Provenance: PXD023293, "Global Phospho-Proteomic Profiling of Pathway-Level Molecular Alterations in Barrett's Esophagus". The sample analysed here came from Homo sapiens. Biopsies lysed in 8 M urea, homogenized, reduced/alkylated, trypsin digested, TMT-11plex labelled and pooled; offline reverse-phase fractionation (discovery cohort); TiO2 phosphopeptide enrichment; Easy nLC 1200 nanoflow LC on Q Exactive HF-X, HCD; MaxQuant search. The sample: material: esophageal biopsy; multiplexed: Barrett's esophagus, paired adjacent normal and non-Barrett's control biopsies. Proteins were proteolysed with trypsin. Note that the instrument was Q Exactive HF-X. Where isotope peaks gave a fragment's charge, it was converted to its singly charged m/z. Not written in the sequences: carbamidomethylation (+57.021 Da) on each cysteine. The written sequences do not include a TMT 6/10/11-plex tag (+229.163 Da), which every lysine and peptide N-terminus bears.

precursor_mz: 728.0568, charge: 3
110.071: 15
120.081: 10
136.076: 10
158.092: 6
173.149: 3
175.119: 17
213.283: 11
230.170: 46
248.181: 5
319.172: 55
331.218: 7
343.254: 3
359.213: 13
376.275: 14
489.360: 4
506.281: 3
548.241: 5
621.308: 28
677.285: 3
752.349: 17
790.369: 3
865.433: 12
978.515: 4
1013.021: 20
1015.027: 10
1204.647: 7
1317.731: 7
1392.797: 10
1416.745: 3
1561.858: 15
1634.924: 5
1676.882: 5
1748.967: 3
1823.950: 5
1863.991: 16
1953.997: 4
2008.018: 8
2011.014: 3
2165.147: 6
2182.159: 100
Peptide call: EFDMILGKLENDGSR (0.99)
Formula: C89[13C]8H158N22[15N]2O30S
Theoretical neutral mass: 2181.1505 Da
Precursor error: -0.9 ppm
Bonds covered: 12 of 14
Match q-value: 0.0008
Neutral mass: 2181.149 Da
Residues the ladder does not order: G7-K8, G13-S14
Annotation: imm F (120.08), y1-NH3 (158.09), y1 (175.12), whole tag (230.17), y3 (319.17), a1 (331.22), b1 (359.21), b2 (506.28), y5 (548.24), b3 (621.31), y6 (677.29), b4 (752.35), y7 (790.37), b5 (865.43), b6 (978.52), y9 (1204.65), y10 (1317.73), b8 (1392.80), y12 (1561.86), b10 (1634.92), y13 (1676.88), b11 (1748.97), y14 (1823.95), b12 (1863.99), parent (2182.16)